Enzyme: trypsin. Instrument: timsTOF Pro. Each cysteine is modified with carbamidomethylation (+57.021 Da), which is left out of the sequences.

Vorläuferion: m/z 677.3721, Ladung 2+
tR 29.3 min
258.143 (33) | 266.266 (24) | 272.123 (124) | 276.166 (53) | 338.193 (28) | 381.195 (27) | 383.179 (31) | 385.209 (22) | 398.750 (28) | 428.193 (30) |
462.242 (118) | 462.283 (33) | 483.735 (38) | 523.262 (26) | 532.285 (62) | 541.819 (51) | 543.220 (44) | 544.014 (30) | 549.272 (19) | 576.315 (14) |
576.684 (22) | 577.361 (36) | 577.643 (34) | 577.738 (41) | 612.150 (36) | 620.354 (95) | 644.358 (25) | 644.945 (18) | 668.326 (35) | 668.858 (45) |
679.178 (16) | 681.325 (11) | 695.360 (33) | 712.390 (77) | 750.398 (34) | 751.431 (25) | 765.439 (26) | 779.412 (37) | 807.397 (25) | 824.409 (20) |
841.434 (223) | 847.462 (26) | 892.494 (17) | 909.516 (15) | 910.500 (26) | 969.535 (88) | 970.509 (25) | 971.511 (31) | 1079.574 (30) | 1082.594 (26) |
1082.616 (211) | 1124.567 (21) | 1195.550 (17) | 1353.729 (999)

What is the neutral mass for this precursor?
1352.730 Da, found by subtracting 1.00728 from the m/z and multiplying the difference by 2.

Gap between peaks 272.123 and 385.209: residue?
The distance between the peaks is 113.086, which fits the residue mass of leucine or isoleucine (L/I), 113.084.

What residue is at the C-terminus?
Arginine, i.e. R.

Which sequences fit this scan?
DGVLKEHLWTR
Reliability: 99%

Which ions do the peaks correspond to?
- y(2), 276.166
- y(3), 462.242
- y(5), 712.390
- y(6), 841.434
- y(7), 969.535
- y(8), 1082.616
- y(8)++, 541.819
- b(3), 272.123
- b(4), 385.209
- b(7), 779.412
- b(8), 892.494
- y(5)-NH3, 695.360
- y(6)-NH3, 824.409
- b(7)-H2O++, 381.195
- parent-NH3++, 668.858
- parent, 1353.729

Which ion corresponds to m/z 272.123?
m/z 272.123 is assigned as b(3), that is, the first 3 residues (DGV), charge 1+.

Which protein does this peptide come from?
aminomethyltransferase (gcvT, A0A0H3CD57), residues 41 to 51.